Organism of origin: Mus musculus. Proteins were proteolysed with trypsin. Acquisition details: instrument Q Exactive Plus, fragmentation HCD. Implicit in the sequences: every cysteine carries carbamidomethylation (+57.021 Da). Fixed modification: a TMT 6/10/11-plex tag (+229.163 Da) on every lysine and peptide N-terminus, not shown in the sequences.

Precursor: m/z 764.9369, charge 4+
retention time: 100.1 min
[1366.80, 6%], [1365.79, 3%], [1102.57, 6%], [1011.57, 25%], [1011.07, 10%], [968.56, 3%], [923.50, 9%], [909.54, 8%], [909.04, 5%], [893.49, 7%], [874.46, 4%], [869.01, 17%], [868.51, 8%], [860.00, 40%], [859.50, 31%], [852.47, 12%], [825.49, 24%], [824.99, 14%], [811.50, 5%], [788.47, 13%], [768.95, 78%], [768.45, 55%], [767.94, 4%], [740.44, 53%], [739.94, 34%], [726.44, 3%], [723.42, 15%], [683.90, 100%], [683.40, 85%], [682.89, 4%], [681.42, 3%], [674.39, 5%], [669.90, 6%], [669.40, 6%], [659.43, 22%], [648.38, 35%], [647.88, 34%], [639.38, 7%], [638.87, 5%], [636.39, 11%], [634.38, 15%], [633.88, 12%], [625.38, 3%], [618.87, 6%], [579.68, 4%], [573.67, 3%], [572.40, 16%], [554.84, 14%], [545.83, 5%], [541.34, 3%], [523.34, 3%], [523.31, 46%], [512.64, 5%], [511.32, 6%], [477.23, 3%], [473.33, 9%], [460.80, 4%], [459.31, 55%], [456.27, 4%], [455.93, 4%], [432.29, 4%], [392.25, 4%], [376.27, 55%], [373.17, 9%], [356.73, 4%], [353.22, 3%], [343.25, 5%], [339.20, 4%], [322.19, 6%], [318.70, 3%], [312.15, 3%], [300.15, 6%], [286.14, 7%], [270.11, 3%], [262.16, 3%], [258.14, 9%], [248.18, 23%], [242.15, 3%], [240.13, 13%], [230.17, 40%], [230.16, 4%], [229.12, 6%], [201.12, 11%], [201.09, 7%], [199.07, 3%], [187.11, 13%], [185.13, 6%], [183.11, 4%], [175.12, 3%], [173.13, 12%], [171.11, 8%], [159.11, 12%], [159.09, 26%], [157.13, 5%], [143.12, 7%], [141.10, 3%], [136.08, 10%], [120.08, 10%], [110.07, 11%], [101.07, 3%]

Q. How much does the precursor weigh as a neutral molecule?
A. Subtract 1.00728 from the m/z and multiply the result by 4: 3055.718 Da.

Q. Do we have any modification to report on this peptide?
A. Yes, it bears oxidation on M21.

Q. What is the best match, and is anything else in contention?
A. LKGYTSWAIGLSVADLAESIM[Oxidation]K (very high)

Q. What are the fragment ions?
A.
Y immonium: 136.08
internal IG-CO: 143.12
internal AI-CO: 157.13
W immonium: 159.09
internal SV-CO: 159.11
internal IG: 171.11
internal LS-CO: 173.13
internal LS-H2O: 183.11
internal AI: 185.13
internal SV: 187.11
internal AE: 201.09
internal LS: 201.12
internal DL: 229.12
y2-CH4SO²⁺: 230.16
intact tag: 230.17
internal GLS-H2O: 240.13
internal AIG: 242.15
internal GLS: 258.14
y2²⁺: 262.16
internal VAD: 286.14
internal ADL: 300.15
y3²⁺: 318.70
b1: 343.25
internal SVAD: 373.17
y1: 376.27
y2-CH4SO: 459.31
b4²⁺: 460.80
b5²⁺: 511.32
y2: 523.31
b6-H2O²⁺: 545.83
b6²⁺: 554.84
y3-CH4SO: 572.40
y3: 636.39
b7-H2O²⁺: 638.87
b7-H2O²⁺ isotope: 639.38
b7²⁺: 647.88
b7²⁺ isotope: 648.38
y4-CH4SO: 659.43
b8-H2O²⁺: 674.39
b8²⁺: 683.40
b8²⁺ isotope: 683.90
y4: 723.42
b9²⁺: 739.94
b9²⁺ isotope: 740.44
b10²⁺: 768.45
b10²⁺ isotope: 768.95
y5-CH4SO: 788.47
b11²⁺: 824.99
b11²⁺ isotope: 825.49
y5: 852.47
b12-H2O²⁺: 859.50
b12-H2O²⁺ isotope: 860.00
b12²⁺: 868.51
b12²⁺ isotope: 869.01
b13-H2O²⁺: 909.04
b13-H2O²⁺ isotope: 909.54
y6: 923.50
b15²⁺: 1011.07
b15²⁺ isotope: 1011.57
b8: 1365.79

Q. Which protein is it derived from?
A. L-lactate dehydrogenase A chain (Ldha, P06151), residues 244 to 265.